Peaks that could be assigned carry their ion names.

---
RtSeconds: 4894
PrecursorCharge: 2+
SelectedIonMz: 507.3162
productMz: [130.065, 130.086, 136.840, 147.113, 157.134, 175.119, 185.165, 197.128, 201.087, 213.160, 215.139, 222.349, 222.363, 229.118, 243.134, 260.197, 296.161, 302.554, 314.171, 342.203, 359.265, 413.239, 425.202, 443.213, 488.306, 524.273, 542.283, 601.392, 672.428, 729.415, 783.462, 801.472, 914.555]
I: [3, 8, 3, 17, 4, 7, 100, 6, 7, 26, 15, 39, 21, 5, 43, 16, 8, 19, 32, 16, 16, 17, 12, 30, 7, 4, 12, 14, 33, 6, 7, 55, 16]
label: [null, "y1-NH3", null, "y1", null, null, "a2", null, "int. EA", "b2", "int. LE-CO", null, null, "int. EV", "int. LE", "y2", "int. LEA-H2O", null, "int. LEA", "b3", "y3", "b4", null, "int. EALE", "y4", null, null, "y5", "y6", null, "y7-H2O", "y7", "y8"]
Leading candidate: VLEALEVLK
Estimated probability: 0.99
Runners-up: none close
Modified residues: none; Chemical formula: C47H84N10O14; Cleavages seen: 8 of 8; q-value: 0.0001; Protein match: Small ribosomal subunit protein bS20c (KK1_034499, A0A151RNB0); Organism: Cajanus cajan; Neutral mass: 1012.618 Da

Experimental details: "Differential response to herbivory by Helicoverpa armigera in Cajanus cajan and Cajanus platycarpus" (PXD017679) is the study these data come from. Biological source: Cajanus cajan. Leaf proteomes of pod borer susceptible Cajanus cajan and resistant wild relative Cajanus platycarpus are compared after Helicoverpa armigera herbivory. The design likely includes control and herbivore-fed leaves at time points such as 96 h. Sample details: material: leaf. Proteolysis: trypsin. MS/MS acquired on Q Exactive HF.